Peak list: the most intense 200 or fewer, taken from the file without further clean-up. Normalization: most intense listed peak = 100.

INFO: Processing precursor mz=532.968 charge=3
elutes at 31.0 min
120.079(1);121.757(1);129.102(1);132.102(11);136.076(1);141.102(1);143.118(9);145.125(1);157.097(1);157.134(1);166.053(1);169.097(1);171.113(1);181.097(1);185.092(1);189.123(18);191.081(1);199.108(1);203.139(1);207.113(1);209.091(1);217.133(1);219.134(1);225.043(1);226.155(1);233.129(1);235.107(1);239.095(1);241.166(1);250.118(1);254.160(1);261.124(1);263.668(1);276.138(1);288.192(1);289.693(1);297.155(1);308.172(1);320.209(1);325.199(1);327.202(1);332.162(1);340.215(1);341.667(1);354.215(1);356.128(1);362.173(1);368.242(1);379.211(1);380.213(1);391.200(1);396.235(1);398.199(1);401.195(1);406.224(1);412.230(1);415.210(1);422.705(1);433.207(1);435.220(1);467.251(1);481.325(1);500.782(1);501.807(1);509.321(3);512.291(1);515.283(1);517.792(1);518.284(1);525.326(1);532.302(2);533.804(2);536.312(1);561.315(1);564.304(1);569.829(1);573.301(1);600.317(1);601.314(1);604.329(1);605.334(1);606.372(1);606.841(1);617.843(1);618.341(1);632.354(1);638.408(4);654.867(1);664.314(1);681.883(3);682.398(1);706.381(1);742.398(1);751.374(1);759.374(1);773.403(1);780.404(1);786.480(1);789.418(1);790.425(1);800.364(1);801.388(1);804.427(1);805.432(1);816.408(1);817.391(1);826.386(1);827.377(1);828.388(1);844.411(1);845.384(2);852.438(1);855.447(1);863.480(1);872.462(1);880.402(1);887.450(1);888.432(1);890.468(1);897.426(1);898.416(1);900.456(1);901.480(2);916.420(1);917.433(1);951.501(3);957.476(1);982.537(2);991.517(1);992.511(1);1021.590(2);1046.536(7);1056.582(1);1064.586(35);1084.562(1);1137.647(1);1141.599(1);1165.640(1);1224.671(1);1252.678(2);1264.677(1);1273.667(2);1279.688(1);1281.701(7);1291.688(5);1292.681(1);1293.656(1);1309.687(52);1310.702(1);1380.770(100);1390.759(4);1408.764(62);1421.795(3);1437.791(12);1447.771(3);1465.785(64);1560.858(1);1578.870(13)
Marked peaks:
| m/z | ion |
|---|---|
| 129.10 | int. GV-CO |
| 132.10 | y1 |
| 141.10 | a2 |
| 157.10 | int. GV |
| 169.10 | b2 |
| 171.11 | y2-H2O |
| 181.10 | int. PT-H2O |
| 189.12 | y2 |
| 199.11 | int. PT |
| 254.16 | int. PR |
| 288.19 | y3 |
| 308.17 | b3-NH3 |
| 325.20 | b3 |
| 327.20 | y4-H2O |
| 354.22 | b7²⁺ |
| 368.24 | a4 |
| 379.21 | b4-NH3 |
| 396.24 | b4 |
| 481.33 | a5 |
| 509.32 | b5 |
| 606.37 | b6 |
| 706.38 | y15-NH3²⁺ |
| 789.42 | y9 |
| 790.43 | y9 isotope |
| 872.46 | y10-H2O |
| 890.47 | y10 |
| 991.52 | y11 |
| 1021.59 | b10 |
| 1137.65 | a12 |
| 1165.64 | b12 |
| 1252.68 | b13 |
| 1281.70 | a14 |
| 1291.69 | b14-H2O |
| 1292.68 | b14-H2O isotope |
| 1309.69 | b14 |
| 1380.77 | a15 |
| 1390.76 | b15-H2O |
| 1408.76 | b15 |
| 1437.79 | a16 |
| 1447.77 | b16-H2O |
| 1465.79 | b16 |
Putative peptide: APRAIPTTGRGSSGVGL
Reliability: 0.99
Alternatives: none in contention
Mods: none
Chemical formula: C67H117N23O22
Monoisotopic mass: 1595.8744 Da
Explained intensity: 74%
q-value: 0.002
From protein: DNA replication licensing factor MCM3 (MCM3, P25205)
Protein positions: 362-378
Species: Homo sapiens
Observed mass: 1595.882 Da
Order taken from the database: A1-P2, G9-R10, G11-S12
Likely interfering peptide: YPAQITPKM[+15.9949] (2+), giving y1 166.05, b2 261.12, b3 332.16, y3 391.20, b5 573.30, y5 605.33, y7 804.43, y8 901.48

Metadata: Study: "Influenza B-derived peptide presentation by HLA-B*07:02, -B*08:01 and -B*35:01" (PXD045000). Sampled organism(s): Homo sapiens. Sample details: strain: C1R.B*07:02; material: B-lymphoblastoid cells; genotype: transfected with HLA-B*07:02; treatment: uninfected; extract: HLA class I peptides immunopurified with W6/32 antibody; fraction: pool 4. Peptides analyzed as is, no protease digest. The data come from Q Exactive.